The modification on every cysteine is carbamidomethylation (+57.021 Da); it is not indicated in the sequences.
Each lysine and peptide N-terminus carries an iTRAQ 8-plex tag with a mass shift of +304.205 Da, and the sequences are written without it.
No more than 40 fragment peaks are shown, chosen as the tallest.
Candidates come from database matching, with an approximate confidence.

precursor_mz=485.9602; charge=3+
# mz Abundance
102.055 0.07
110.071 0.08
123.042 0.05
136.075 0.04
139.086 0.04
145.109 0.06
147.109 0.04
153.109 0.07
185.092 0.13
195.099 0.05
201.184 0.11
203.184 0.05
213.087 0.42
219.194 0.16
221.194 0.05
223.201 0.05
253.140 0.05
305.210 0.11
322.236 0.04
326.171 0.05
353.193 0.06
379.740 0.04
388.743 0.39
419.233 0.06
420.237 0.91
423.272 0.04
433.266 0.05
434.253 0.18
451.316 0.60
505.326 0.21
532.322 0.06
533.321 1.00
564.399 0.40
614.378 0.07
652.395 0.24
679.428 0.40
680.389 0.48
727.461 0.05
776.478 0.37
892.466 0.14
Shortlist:
  DLFPDLK (0.99)
Mods: only the fixed ones; Formula: C54[13C]14H110N14[15N]2O18; Theoretical neutral mass: 1454.8594 Da; Matched intensity: 79%; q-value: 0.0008; From protein: Ribosomal protein S10 (rps10, F1DGN3); Location: 95-101
Interpreted peaks: 533.32 -> b2; 420.24 -> b1; 451.32 -> y1; 680.39 -> b3; 213.09 -> internal-PD; 679.43 -> y3; 564.40 -> y2; 388.74 -> y4^2+; 776.48 -> y4; 652.40 -> a3; 505.33 -> a2; 892.47 -> b5; 185.09 -> internal-PD-28; 305.21 -> tag ion; 326.17 -> internal-PDL; 379.74 -> y4-18^2+

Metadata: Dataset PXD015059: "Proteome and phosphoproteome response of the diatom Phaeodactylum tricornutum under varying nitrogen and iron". Species: Phaeodactylum tricornutum. Sample details: material: cells. Digestion protease: trypsin. Measured on LTQ Orbitrap Velos.